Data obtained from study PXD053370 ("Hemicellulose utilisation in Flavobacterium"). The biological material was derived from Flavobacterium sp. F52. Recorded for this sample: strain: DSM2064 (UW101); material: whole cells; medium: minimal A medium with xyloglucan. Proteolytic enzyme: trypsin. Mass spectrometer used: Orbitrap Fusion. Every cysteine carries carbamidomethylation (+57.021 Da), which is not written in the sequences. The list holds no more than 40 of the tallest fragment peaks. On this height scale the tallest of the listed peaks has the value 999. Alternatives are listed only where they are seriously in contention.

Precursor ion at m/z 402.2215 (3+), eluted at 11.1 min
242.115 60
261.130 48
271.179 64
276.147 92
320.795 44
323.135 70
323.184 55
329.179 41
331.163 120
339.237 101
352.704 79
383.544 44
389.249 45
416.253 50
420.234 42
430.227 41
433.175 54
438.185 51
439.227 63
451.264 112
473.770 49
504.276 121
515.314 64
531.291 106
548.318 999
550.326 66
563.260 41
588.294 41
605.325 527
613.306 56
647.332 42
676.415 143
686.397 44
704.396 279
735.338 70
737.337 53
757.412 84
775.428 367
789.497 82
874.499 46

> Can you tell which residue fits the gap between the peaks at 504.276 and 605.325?
The residue mass of threonine (T) is 101.048, which matches the gap of 101.049.

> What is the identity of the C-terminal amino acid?
Lysine (K)

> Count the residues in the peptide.
It has 12 residues.

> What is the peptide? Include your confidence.
TSAAVAVTDNKK (firm, 99%)

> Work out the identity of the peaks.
[(605.325, "y5"), (775.428, "y7"), (704.396, "y6"), (504.276, "y4"), (331.163, "b4"), (757.412, "y7-H2O"), (352.704, "y6^2+"), (242.115, "b3-H2O"), (874.499, "y8"), (389.249, "y3"), (588.294, "y5-NH3"), (329.179, "internal-SAAV"), (430.227, "b5")]

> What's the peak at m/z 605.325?
m/z 605.325: y5, the last 5 residues (TDNKK), charge 1+.

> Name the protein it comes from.
Aminotransferase (NU08_2004, A0A444W0C3, Flavobacterium anhuiense), residues 127 to 138; the same sequence is also encoded elsewhere (other genes: 2).